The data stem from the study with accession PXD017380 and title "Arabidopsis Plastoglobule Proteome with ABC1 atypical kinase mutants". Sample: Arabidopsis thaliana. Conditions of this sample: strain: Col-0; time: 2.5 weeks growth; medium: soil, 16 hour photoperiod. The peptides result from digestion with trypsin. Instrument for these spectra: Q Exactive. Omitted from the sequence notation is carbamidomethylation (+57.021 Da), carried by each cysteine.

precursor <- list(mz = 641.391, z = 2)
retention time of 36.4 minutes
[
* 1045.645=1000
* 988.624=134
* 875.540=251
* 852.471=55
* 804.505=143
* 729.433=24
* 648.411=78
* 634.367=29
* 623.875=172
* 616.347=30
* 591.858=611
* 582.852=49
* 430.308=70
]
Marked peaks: 1045.645 -> y11 | 591.858 -> y12++ | 875.540 -> y9 | 804.505 -> y8 | 988.624 -> y10 | 648.411 -> y6 | 430.308 -> y4 | 852.471 -> b9 | 634.367 -> b7
Proposed sequence: VHGLAGVFALGLK [99%]
Modifications: none
Chemical formula: C61H100N16O14
Calculated mass: 1280.7605 Da
Intensity explained: 90%
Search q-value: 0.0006
Observed mass: 1280.767 Da